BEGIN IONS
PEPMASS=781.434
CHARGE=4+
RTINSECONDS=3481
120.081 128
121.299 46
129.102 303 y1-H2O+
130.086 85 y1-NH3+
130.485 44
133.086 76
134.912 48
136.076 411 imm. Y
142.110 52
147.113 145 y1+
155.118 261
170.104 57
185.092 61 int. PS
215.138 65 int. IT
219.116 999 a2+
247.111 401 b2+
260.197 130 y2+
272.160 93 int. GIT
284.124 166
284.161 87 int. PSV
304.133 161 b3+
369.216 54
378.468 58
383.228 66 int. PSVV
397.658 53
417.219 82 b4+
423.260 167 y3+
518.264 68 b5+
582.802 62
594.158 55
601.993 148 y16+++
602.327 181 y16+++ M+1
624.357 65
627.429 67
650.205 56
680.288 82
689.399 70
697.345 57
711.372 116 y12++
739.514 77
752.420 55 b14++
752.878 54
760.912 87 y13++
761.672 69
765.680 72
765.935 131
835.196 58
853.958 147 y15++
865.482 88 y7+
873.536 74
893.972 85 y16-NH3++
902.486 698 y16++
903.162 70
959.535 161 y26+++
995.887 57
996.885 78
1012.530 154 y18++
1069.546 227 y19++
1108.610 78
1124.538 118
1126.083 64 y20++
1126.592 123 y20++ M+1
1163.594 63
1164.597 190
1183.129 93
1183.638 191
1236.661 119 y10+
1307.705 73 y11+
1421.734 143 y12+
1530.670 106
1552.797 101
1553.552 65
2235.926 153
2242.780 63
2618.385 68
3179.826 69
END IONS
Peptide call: M[Oxidation]VGITLKLINGYPSVVNAENKNTQVYLK
How sure: fairly confident, 90%
Competing matches: -
Modified residues: oxidation on M1
Elemental formula: C140H232N36O42S
Cleavages seen: 18 of 27
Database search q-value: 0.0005
Organism: Homo sapiens

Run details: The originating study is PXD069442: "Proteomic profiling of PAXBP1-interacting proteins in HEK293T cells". Organism(s): Homo sapiens. Conditions of this sample: strain: HEK293T; material: cells; extract: in-gel tryptic digest of gel slices. Digestion was done with trypsin. Instrument used: Orbitrap Fusion. Fragmentation used: HCD.